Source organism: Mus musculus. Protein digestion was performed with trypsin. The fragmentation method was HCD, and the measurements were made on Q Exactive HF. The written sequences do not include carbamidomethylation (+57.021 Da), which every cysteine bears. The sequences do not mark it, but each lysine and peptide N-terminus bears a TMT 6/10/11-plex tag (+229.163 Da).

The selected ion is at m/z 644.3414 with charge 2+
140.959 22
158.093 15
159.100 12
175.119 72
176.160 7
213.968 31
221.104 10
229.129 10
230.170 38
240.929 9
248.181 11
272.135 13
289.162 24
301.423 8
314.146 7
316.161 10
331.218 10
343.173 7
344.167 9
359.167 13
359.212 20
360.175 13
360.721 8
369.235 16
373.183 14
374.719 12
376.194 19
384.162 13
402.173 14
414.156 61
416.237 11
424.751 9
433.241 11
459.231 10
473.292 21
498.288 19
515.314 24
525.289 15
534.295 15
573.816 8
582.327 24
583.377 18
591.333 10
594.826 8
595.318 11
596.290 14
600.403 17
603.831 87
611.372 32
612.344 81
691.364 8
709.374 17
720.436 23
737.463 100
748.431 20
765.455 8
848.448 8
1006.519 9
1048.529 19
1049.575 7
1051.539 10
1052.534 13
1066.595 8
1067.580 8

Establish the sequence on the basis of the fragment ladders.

Precursor m/z 644.3414, charge 2+, neutral mass 1286.668 Da.

The y ions, taken from the C-terminus, build up from water plus a proton (19.018):
y1 175.119: +156.101 = R
y2 289.162: +114.043 = N
y3 376.194: +87.032 = S
Gap from the last y ion to MH+: 911.48 = a gap of unknown composition

b-ion ladder, read starting at the N-terminus, from a single proton (1.007):
b1 359.212: +358.205 = E with the terminal +229.16
b2 515.314: +156.102 = R
b4 765.455: +250.141 = a gap that could be H + L/I

Joining the ladders at b 765.455 and y 376.194: 147.03 = M(+15.99)

Together the steps give ER[250.141 Da]M[Oxidation]SNR, with each open stretch written as its mass.

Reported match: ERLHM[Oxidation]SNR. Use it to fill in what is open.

- LH: calculated 250.143, observed 250.141
The peptide's calculated mass is 1286.672 Da.

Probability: 99%
What each peak is: 175.119 is y1 | 289.162 is y2 | 376.194 is y3 | 359.212 is b1 | 515.314 is b2 | 765.455 is b4 | 158.093 is y1-NH3 | 272.135 is y2-NH3 | 359.167 is y3-NH3 | 459.231 is y4-CH4SO | 596.290 is y5-CH4SO | 709.374 is y6-CH4SO | 498.288 is b2-NH3 | 611.372 is b3-NH3 | 748.431 is b4-NH3 | 374.719 is b4-NH3^2 | 1049.575 is b7-CH4SO | 331.218 is a1 | 600.403 is a3 | 737.463 is a4 | 612.344 is precursor-CH4SO^2 | 230.170 is whole tag